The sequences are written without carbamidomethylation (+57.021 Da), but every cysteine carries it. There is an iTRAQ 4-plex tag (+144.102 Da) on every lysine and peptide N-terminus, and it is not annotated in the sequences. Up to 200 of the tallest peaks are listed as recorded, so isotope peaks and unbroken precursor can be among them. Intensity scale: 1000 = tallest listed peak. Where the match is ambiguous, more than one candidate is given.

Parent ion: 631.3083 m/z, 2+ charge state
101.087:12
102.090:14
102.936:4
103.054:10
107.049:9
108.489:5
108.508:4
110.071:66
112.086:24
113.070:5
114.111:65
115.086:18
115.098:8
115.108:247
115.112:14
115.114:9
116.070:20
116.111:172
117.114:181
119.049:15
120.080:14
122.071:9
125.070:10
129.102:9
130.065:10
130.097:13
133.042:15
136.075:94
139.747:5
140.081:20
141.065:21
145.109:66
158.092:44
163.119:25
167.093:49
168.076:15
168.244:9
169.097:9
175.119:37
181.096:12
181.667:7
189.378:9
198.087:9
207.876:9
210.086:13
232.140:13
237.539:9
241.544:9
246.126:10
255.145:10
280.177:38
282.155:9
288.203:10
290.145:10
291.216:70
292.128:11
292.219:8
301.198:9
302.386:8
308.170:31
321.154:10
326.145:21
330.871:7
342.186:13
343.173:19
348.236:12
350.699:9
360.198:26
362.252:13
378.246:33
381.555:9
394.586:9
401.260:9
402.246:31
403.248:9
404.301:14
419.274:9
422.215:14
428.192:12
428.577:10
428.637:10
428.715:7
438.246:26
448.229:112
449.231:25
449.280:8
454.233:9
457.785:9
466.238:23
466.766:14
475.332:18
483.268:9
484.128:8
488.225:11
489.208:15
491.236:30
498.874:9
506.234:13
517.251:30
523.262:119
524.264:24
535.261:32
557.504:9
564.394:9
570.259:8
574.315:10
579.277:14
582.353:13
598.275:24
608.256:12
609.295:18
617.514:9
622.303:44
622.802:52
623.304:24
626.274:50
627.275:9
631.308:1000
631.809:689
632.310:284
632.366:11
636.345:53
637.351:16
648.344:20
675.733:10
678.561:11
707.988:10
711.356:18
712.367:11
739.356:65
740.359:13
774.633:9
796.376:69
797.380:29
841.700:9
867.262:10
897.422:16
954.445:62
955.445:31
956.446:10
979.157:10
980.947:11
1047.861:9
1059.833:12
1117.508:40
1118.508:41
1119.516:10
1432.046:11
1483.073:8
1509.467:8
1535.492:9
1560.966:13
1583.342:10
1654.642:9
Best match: YGTCIYQGR (confidence 0.99)
Theoretical neutral mass: 1260.6043 Da; Mass error: -1.8 ppm; Precursor neutral mass: 1260.602 Da; Residues the ladder does not order: none
Annotated peaks: 631.31 prec^2; 631.81 prec^2 isotope; 632.31 prec^2 2nd isotope; 115.11 reporter; 117.11 reporter; 116.11 reporter; 523.26 y4; 448.23 b3-H2O; 136.08 Imm-Y; 796.38 y6; 145.11 intact tag; 739.36 b5; 114.11 reporter; 954.45 y8; 636.35 y5; 622.80 prec-NH3^2; 626.27 b4; 158.09 y1-NH3; 622.30 prec-H2O^2; 280.18 a1; 175.12 y1; 955.45 y8 isotope; 308.17 b1; 797.38 y6 isotope; 360.20 y3; 438.25 a3; 449.23 b3-H2O isotope; 623.30 prec-NH3^2 isotope; 524.26 y4 isotope; 598.28 a4; 112.09 Imm-R-NH3; 466.24 b3; 343.17 y3-NH3; 711.36 a5; 637.35 y5 isotope; 897.42 y7; 133.04 Imm-C(cam); 115.11 reporter; 740.36 b5 isotope; 342.19 y3-H2O; 506.23 y4-NH3; 232.14 y2; 608.26 b4-H2O; 292.13 internal YQ; 956.45 y8 2nd isotope; 627.28 b4 isotope; 115.11 reporter

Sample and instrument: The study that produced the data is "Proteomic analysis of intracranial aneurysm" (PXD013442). Species of origin: Homo sapiens. The study examines the proteomic basis of intracranial aneurysm formation, rupture and subsequent cerebral vasospasm. Pooled brain vessel tissue and serum from three patient subgroups with intracranial aneurysm and a control group without cerebrovascular disorder were compared by iTRAQ labelling, with each run holding all four groups. Experimental condition: material: brain vessel tissue; groups in itraq mix: control and three intracranial aneurysm subgroups (pooled). Digestion: trypsin. For these measurements the instrument was LTQ Orbitrap and fragmentation was done by HCD.